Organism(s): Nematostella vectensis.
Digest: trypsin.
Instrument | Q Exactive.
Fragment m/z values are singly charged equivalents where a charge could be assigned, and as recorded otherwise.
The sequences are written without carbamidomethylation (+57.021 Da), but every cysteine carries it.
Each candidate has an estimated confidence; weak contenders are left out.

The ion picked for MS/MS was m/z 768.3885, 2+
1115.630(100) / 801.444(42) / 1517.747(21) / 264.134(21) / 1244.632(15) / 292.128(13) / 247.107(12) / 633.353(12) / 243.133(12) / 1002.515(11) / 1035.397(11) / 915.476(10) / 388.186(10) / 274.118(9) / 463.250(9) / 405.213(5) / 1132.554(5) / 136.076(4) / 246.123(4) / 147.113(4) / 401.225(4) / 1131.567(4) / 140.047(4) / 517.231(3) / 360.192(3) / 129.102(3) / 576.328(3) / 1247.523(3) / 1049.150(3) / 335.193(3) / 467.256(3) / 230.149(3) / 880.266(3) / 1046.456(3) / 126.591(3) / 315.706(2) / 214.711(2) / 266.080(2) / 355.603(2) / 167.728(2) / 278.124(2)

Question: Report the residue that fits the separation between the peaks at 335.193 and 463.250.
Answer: Here the gap is 128.057, a match for glutamine (Q) with its residue mass of 128.059.

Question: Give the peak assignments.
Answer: [(147.113, "y1+ +K"), (335.193, "y3+ +ST"), (463.250, "y4+ +Q"), (576.328, "y5+ +L"), (633.353, "y6+ +G"), (801.444, "y8+ +PA"), (401.225, "y8++"), (915.476, "y9+ +N"), (1002.515, "y10+ +S"), (1131.567, "y11+ +E"), (1244.632, "y12+ +L"), (292.128, "b2+ +QY"), (405.213, "b3+ +L"), (129.102, "y1-H2O+"), (230.149, "y2-H2O+"), (274.118, "b2-H2O+"), (388.186, "b3-NH3+"), (517.231, "b4-NH3+"), (264.134, "a2+"), (243.133, "int LE"), (136.076, "imm(Y)")]

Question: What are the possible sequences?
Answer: QYLESNPAGLQSTK
Chance of being right: 99%
Runners-up: none